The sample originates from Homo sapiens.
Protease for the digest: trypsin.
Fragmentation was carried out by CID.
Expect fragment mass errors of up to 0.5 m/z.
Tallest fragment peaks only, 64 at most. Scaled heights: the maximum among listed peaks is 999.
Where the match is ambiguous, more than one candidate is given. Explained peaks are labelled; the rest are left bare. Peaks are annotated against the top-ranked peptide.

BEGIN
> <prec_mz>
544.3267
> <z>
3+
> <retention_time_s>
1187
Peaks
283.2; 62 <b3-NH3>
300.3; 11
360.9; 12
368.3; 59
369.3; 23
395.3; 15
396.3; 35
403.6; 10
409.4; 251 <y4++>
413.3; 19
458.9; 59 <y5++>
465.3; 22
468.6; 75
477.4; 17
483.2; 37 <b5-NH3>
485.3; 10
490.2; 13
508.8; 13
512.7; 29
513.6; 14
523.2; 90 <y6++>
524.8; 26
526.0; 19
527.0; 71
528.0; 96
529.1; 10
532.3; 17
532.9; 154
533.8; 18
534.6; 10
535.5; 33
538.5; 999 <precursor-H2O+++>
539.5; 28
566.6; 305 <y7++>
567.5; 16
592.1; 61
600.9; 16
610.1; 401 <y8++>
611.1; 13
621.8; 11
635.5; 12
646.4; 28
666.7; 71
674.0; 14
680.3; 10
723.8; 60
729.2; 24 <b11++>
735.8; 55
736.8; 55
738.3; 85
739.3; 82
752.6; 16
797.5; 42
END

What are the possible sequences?
QGNLSSQVPLK[TMTpro]R (confidence 0.99)

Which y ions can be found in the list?
y4, y5, y6, y7 and y8.